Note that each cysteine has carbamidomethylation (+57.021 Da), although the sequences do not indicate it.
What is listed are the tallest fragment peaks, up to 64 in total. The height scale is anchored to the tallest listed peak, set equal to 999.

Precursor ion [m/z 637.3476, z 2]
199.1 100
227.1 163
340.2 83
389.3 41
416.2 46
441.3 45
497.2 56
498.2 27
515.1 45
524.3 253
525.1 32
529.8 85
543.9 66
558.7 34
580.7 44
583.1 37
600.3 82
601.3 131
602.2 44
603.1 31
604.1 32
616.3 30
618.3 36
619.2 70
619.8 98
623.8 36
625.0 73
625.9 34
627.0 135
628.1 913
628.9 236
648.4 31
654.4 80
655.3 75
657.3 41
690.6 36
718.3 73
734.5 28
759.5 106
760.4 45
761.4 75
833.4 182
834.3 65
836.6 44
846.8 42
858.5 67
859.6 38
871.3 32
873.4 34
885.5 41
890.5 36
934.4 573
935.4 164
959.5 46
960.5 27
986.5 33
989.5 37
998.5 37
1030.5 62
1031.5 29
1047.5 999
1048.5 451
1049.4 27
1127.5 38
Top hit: LIITDDDVIEK - secure, 99%
Calculated mass: 1272.6813 Da
Error: -0.5 ppm
Share of listed intensity explained: 64%
Bond coverage: 7 of 10
Order taken from the database: D6-V8
Ion assignments:
1047.5 → y9
628.1 → prec-H2O 2+
934.4 → y8
1048.5 → y9 isotope
524.3 → y9 2+
833.4 → y7
935.4 → y8 isotope
227.1 → b2
199.1 → a2
340.2 → b3
654.4 → b6-NH3
718.3 → y6
834.3 → y7 isotope
1030.5 → y9-NH3
441.3 → b4
389.3 → y3
885.5 → b8
1127.5 → b10
998.5 → b9
1031.5 → y9-NH3 isotope

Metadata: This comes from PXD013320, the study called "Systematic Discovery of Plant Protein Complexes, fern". Taxon: Ceratopteris richardii. Experimental condition: run type: fraction series; material: frond extract; extract: native extract, size exclusion chromatography. Proteolysis was carried out with trypsin. Run on Orbitrap Fusion. The fragment scans are low resolution (about ±0.5 m/z).